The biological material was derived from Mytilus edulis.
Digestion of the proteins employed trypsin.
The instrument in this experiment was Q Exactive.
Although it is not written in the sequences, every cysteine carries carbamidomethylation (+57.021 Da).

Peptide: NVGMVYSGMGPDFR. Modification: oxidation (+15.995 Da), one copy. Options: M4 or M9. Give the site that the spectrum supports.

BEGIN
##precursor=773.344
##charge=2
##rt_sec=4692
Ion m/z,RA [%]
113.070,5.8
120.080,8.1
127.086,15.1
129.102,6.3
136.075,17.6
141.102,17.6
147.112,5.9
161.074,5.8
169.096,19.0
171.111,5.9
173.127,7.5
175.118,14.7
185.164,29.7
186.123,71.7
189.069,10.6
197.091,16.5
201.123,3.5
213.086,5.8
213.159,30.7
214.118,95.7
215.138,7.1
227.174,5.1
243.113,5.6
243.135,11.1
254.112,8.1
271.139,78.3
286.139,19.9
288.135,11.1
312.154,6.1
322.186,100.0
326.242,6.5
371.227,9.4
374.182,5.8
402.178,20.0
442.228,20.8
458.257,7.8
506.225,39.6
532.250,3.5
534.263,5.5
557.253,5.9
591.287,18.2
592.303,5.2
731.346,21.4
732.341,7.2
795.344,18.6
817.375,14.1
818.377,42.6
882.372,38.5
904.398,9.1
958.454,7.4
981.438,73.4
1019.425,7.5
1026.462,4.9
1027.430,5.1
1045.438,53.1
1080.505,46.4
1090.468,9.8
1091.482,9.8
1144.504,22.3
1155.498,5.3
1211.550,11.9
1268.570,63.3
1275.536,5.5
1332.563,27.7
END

Agreement with y(8) at 882.372, y(9) at 1045.438 and y(10) at 1144.504 is found for M9 but not for M4. Site: M9. Peptide: NVGMVYSGM(ox)GPDFR.

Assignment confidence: almost certain, 99%
Fragment assignments: 120.080 [imm F] | 136.075 [imm Y] | 161.074 [internal GM-CO] | 175.118 [y(1)] | 186.123 [a(2)] | 189.069 [internal GM] | 197.091 [b(2)-NH3] | 213.086 [internal PD] | 214.118 [b(2)] | 254.112 [b(3)-NH3] | 271.139 [b(3)] | 288.135 [internal VGM] | 322.186 [y(2)] | 374.182 [a(4)] | 402.178 [b(4)] | 534.263 [y(4)] | 591.287 [y(5)] | 731.346 [y(7)-CH4SO] | 795.344 [y(7)] | 818.377 [y(8)-CH4SO] | 882.372 [y(8)] | 981.438 [y(9)-CH4SO] | 1027.430 [y(9)-H2O] | 1045.438 [y(9)] | 1080.505 [y(10)-CH4SO] | 1144.504 [y(10)] | 1211.550 [y(11)-CH4SO] | 1268.570 [y(12)-CH4SO] | 1275.536 [y(11)] | 1332.563 [y(12)]